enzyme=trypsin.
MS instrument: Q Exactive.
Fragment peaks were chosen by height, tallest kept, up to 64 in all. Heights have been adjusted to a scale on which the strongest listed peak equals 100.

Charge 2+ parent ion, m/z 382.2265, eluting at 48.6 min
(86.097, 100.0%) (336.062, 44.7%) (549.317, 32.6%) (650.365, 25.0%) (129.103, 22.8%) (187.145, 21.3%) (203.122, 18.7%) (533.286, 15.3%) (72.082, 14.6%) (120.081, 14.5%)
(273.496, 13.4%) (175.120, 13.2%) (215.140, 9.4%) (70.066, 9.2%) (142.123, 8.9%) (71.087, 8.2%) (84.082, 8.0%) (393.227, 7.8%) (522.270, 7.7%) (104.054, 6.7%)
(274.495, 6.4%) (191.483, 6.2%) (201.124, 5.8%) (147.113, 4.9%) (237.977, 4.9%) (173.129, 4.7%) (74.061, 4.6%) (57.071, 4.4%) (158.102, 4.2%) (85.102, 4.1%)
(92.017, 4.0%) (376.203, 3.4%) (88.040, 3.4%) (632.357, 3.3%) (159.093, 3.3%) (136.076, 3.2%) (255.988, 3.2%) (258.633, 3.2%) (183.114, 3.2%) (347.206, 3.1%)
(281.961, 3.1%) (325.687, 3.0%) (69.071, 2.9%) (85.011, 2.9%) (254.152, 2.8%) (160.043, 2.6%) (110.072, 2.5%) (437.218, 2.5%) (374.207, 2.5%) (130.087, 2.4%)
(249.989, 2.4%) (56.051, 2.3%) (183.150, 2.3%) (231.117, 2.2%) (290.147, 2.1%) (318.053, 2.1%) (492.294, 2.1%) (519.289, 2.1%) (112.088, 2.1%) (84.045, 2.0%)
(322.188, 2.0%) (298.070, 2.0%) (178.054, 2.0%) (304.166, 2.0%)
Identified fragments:
175.120,y1
393.227,y3
492.294,y4
549.317,y5
650.365,y6
325.687,y6^2+
215.140,b2
376.203,y3-NH3
632.357,y6-H2O
254.152,b3-H2O
187.145,a2
304.166,int(GVF)
72.082,immonium V
74.061,immonium T
86.097,immonium L/I
112.088,immonium R-NH3
120.081,immonium F
Proposed sequence: ITGVFAR
Conf.: confident
Runners-up: none close
Mods: none
Calculated mass: 762.4388 Da
Explained intensity: 48%
Observed mass: 762.438 Da